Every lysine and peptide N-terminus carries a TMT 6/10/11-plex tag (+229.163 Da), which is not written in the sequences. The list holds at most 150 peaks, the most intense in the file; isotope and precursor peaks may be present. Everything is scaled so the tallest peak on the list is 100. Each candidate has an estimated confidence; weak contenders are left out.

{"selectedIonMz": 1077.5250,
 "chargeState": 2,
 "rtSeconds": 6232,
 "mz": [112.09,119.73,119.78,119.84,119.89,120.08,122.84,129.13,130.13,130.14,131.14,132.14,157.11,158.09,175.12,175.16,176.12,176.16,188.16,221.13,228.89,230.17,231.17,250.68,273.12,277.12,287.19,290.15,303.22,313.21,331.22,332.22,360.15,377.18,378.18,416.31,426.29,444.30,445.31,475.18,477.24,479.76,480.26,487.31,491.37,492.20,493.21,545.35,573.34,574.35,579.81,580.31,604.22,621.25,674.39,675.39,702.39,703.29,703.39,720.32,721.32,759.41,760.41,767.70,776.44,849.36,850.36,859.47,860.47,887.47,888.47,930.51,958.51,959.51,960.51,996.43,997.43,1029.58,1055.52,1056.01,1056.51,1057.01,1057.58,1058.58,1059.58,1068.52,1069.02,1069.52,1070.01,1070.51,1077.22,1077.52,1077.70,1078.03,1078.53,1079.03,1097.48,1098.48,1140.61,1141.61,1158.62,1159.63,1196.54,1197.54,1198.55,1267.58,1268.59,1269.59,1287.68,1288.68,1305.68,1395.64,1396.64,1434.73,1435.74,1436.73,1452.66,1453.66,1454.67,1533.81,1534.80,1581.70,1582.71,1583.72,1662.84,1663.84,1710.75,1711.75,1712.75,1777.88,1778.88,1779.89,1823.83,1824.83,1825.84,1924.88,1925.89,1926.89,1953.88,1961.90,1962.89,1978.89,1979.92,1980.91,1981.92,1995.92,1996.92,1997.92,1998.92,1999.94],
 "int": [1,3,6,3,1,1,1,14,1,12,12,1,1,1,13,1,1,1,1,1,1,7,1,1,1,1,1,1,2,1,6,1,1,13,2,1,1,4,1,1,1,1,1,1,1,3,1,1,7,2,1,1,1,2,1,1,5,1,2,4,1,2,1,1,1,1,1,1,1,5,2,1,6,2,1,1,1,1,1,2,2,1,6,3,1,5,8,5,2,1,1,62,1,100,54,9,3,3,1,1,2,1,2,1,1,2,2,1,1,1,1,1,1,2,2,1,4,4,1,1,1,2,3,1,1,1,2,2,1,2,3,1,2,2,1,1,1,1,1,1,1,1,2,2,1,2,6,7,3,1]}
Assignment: TLEEGQAVTFEVEDSDR (high, 99%)
PTMs: only the fixed ones | Molecular formula: C88[13C]4H145N22[15N]O36 | Calculated mass: 2153.0327 Da | Mass error: +1.3 ppm | Matched intensity: 90% | Protein match: Cold-shock protein (BWR10_05255, A0A0D6U4B7) | Residues: 40-56
Ion assignments:
m/z 175.12: y1
m/z 290.15: y2
m/z 377.18: y3
m/z 492.20: y4
m/z 621.25: y5
m/z 720.32: y6
m/z 849.36: y7
m/z 996.43: y8
m/z 1097.48: y9
m/z 1196.54: y10
m/z 1267.58: y11
m/z 1395.64: y12
m/z 1452.66: y13
m/z 1581.70: y14
m/z 1710.75: y15
m/z 1823.83: y16
m/z 331.22: b1
m/z 444.30: b2
m/z 573.34: b3
m/z 702.39: b4
m/z 759.41: b5
m/z 887.47: b6
m/z 958.51: b7
m/z 1057.58: b8
m/z 1158.62: b9
m/z 1305.68: b10
m/z 1434.73: b11
m/z 1533.81: b12
m/z 1662.84: b13
m/z 1777.88: b14
m/z 1979.92: b16
m/z 157.11: y1-H2O
m/z 158.09: y1-NH3
m/z 273.12: y2-NH3
m/z 360.15: y3-NH3
m/z 475.18: y4-NH3
m/z 604.22: y5-NH3
m/z 703.29: y6-NH3
m/z 426.29: b2-H2O
m/z 1140.61: b9-H2O
m/z 1287.68: b10-H2O
m/z 1961.90: b16-H2O
m/z 303.22: a1
m/z 416.31: a2
m/z 545.35: a3
m/z 674.39: a4
m/z 859.47: a6
m/z 930.51: a7
m/z 1029.58: a8
m/z 1068.52: precursor-H2O++
m/z 1069.02: precursor-NH3++
m/z 1077.52: precursor++
m/z 277.12: int FE
m/z 477.24: int VTFE
m/z 112.09: immonium R-NH3
m/z 120.08: immonium F
m/z 230.17: whole tag
m/z 129.13: reporter ion
m/z 130.13: reporter ion
m/z 130.14: reporter ion
m/z 131.14: reporter ion
m/z 132.14: reporter ion M+1
m/z 176.12: y1 M+1
m/z 231.17: whole tag M+1
m/z 332.22: b1 M+1
m/z 378.18: y3 M+1
m/z 445.31: b2 M+1
m/z 493.21: y4 M+1
m/z 574.35: b3 M+1
m/z 675.39: a4 M+1
m/z 703.39: b4 M+1
m/z 721.32: y6 M+1
m/z 760.41: b5 M+1
m/z 850.36: y7 M+1
m/z 860.47: a6 M+1
m/z 888.47: b6 M+1
m/z 959.51: b7 M+1
m/z 960.51: b7 M+2
m/z 997.43: y8 M+1
m/z 1058.58: b8 M+1
m/z 1059.58: b8 M+2
m/z 1069.52: precursor-NH3++ M+1
m/z 1070.01: precursor-NH3++ M+2
m/z 1070.51: precursor-NH3++ M+3
m/z 1078.03: precursor++ M+1
m/z 1078.53: precursor++ M+2
m/z 1079.03: precursor++ M+3
m/z 1098.48: y9 M+1
m/z 1141.61: b9-H2O M+1
m/z 1159.63: b9 M+1
m/z 1197.54: y10 M+1
m/z 1198.55: y10 M+2
m/z 1268.59: y11 M+1
m/z 1269.59: y11 M+2
m/z 1288.68: b10-H2O M+1
m/z 1396.64: y12 M+1
m/z 1435.74: b11 M+1
m/z 1436.73: b11 M+2
m/z 1453.66: y13 M+1
m/z 1454.67: y13 M+2
m/z 1534.80: b12 M+1
m/z 1582.71: y14 M+1
m/z 1583.72: y14 M+2
m/z 1663.84: b13 M+1
m/z 1711.75: y15 M+1
m/z 1712.75: y15 M+2
m/z 1778.88: b14 M+1
m/z 1779.89: b14 M+2
m/z 1824.83: y16 M+1
m/z 1825.84: y16 M+2
m/z 1980.91: b16 M+1
m/z 1981.92: b16 M+2

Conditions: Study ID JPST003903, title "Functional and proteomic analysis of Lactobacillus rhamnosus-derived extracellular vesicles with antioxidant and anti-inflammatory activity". Organism: Lacticaseibacillus rhamnosus. The protease here was trypsin. Fragmented by HCD.